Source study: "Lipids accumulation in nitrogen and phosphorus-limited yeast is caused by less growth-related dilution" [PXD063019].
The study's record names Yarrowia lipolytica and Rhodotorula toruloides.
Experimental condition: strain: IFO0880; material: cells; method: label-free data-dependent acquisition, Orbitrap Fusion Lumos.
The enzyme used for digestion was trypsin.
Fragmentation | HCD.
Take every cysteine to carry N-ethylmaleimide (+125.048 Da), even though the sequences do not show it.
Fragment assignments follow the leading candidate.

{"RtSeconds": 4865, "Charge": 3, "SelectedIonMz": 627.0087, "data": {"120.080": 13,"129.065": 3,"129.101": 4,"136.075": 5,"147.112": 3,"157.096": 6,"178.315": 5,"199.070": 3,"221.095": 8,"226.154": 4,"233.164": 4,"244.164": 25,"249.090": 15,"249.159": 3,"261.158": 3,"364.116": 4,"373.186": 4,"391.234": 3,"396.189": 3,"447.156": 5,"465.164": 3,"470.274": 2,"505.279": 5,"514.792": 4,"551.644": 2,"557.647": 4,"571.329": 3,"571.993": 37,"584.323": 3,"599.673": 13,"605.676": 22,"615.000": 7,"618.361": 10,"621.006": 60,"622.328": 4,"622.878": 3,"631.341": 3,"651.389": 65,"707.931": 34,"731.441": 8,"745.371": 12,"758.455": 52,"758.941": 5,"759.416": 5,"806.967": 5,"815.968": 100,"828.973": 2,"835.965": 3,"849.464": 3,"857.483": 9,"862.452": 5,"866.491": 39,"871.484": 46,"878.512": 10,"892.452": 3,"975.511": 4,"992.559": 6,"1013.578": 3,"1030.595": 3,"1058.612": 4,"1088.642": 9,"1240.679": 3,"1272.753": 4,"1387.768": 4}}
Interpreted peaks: 147.112 [y1], 244.164 [y2], 391.234 [y3], 505.279 [y4], 618.361 [y5], 731.441 [y6], 878.512 [y7], 1088.642 [y9], 622.878 [y10^2+], 651.389 [y11^2+], 707.931 [y12^2+], 758.455 [y13^2+], 815.968 [y14^2+], 866.491 [y15^2+], 249.090 [b2], 364.116 [b3], 465.164 [b4], 396.189 [b7^2+], 129.101 [y1-H2O], 226.154 [y2-H2O], 806.967 [y14-H2O^2+], 857.483 [y15-H2O^2+], 447.156 [b4-H2O], 622.328 [b11-H2O^2+], 221.095 [a2], 605.676 [p-CH4SO^3+], 621.006 [p-H2O^3+], 233.164 [internal IF-CO], 261.158 [internal IF], 120.080 [immonium F]
Top candidate: M(+15.99)TDTIGRPIFLINFPK 99%
Modified residues: oxidation on M1
Monoisotopic mass: 1878.0073 Da
Cleavages seen: 14 of 15
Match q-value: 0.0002
Neutral mass: 1878.004 Da